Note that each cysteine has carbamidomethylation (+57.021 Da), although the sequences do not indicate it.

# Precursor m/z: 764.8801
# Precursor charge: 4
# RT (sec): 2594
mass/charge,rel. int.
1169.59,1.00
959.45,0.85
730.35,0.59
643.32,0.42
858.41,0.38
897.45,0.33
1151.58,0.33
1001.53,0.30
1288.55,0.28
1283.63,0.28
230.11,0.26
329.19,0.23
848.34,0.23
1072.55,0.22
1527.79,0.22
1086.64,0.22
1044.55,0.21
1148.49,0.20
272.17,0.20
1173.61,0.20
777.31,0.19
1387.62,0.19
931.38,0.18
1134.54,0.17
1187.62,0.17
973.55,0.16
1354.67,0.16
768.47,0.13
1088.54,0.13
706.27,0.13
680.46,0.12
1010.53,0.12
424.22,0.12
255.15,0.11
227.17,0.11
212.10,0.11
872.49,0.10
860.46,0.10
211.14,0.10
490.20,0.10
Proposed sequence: AAEM[+15.9949]ASEAATQAGTVLALANPLTQSGGAEGPR [0.90]
Formula: C126H210N38O48S | Theoretical neutral mass: 3055.4880 Da | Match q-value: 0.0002 | Source protein: Agenet domain-containing protein (LOC112273075, A0A7I4BYR5) | Observed mass: 3055.491 Da | Order not shown by the fragments: A1-A5, S6-E7, T10-A12, G13-L18, P21-L22, G26-E29, P31-R32
Identified fragments:
* 272.17 = y2
* 329.19 = y3
* 643.32 = y7
* 730.35 = y8
* 858.41 = y9
* 959.45 = y10
* 1169.59 = y12
* 1283.63 = y13
* 1354.67 = y14
* 490.20 = b5
* 706.27 = b7
* 777.31 = b8
* 848.34 = b9
* 1148.49 = b12
* 1151.58 = y12-H2O
* 931.38 = b10-H2O
* 1288.55 = b14-H2O
* 1387.62 = b15-H2O
* 211.14 = int(PL)
* 212.10 = int(NP)
* 230.11 = int(TQ)

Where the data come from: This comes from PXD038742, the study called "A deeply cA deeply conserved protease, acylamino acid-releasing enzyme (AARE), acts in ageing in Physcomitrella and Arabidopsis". The sample: organism: Physcomitrella patens. For digestion, trypsin was used. Instrument of acquisition: Q Exactive.